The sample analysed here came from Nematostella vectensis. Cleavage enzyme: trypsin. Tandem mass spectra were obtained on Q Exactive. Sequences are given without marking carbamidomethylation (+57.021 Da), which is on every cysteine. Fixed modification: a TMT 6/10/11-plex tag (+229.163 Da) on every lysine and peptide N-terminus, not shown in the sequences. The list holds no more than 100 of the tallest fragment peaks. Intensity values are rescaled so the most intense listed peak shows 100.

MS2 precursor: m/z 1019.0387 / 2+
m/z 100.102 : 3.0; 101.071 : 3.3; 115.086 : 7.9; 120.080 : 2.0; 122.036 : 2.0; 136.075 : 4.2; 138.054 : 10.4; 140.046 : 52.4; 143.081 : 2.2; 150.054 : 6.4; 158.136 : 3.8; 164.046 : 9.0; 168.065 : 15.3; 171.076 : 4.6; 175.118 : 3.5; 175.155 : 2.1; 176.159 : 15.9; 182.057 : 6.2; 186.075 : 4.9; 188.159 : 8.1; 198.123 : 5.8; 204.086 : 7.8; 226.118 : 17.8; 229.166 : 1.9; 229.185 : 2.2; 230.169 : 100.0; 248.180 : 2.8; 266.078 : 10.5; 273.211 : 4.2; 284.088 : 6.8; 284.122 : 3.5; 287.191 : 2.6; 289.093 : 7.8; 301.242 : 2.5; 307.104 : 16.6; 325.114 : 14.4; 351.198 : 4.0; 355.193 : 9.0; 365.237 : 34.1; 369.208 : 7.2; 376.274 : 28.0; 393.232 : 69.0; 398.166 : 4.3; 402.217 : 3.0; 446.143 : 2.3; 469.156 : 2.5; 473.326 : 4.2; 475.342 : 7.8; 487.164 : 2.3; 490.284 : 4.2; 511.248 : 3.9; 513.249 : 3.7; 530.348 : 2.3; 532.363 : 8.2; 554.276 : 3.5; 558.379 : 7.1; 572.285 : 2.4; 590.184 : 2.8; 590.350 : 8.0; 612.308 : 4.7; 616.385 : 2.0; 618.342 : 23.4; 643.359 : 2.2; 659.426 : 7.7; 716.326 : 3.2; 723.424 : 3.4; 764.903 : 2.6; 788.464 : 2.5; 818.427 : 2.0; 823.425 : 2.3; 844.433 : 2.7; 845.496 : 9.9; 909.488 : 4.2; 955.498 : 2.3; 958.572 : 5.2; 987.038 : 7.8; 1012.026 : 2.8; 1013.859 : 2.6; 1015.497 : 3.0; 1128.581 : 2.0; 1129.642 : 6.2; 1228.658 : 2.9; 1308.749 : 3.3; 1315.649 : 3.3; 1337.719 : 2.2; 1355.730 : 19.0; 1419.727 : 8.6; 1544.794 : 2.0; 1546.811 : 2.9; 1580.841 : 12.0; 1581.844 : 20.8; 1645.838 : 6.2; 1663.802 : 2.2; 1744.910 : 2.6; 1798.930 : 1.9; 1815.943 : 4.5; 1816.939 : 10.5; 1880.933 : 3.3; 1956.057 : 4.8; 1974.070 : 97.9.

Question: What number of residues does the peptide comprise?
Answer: Its length is 14 residues.

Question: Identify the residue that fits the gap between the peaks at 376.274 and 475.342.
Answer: That is a gap of 99.068, so it matches valine (V) (residue mass 99.068).

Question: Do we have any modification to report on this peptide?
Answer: Yes. Modification entry: oxidation on M12.

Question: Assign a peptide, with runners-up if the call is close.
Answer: YPQPEGNLGETM(ox)VK
Conf.: 99%
Also possible: none found

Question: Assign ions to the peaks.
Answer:
mz,ion
101.071,imm Q
136.075,imm Y
230.169,cleaved tag
284.122,int(PEG)
365.237,a1
376.274,y1
393.232,b1
398.166,int(PEGN)
475.342,y2
490.284,b2
511.248,int(PEGNL)
558.379,y3-CH4SO
590.350,a3
618.342,b3
659.426,y4-CH4SO
723.424,y4
788.464,y5-CH4SO
844.433,b5
909.488,y6
958.572,y7-CH4SO
987.038,precursor-CH4SO^2
1015.497,b7
1128.581,b8
1129.642,y9-CH4SO
1355.730,y11-CH4SO
1419.727,y11
1580.841,y13-CH4SO
1581.844,y13-CH4SO iso1

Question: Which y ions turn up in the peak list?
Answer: y1, y2, y4, y6 and y11.

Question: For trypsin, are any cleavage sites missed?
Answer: No missed sites.